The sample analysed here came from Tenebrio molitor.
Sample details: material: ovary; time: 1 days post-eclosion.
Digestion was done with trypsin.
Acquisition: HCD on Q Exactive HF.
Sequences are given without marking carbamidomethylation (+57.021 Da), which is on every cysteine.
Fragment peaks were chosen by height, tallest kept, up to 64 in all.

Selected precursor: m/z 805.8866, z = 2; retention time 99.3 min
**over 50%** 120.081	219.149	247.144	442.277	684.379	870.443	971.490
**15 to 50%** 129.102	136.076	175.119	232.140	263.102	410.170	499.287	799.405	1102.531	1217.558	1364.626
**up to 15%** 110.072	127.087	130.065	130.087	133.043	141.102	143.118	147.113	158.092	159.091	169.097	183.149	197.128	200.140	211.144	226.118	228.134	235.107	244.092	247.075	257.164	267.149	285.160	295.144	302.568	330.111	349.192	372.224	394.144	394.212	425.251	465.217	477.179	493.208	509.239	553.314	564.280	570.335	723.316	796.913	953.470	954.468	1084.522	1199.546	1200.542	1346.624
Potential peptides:
#1 VFFDMTADNQPLGR (confident)
PTMs: none | Formula: C71H107N19O22S | Monoisotopic mass: 1609.7559 Da | Precursor error: +1.7 ppm | Bond coverage: 11 of 13 | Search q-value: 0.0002 | Observed mass: 1609.759 Da | Residues the ladder does not order: V1-F2, P11-L12
Fragment annotation: y1 (175.12); y2 (232.14); y4 (442.28); y5 (570.34); y6 (684.38); y7 (799.41); y8 (870.44); y9 (971.49); y10 (1102.53); y11 (1217.56); y12 (1364.63); b2 (247.14); b3 (394.21); b4 (509.24); y1-NH3 (158.09); y4-NH3 (425.25); y5-NH3 (553.31); y9-NH3 (954.47); y10-H2O (1084.52); y11-H2O (1199.55); y12-H2O (1346.62); b6-H2O (723.32); a2 (219.15); int. PL-CO (183.15); int. PL (211.14); int. QP (226.12); int. FD-CO (235.11); int. DM (247.08); int. FD (263.10); int. FF-CO (267.15); int. FF (295.14); int. FDM (394.14); int. FFD (410.17); Imm-F (120.08); y11-H2O 13C (1200.54)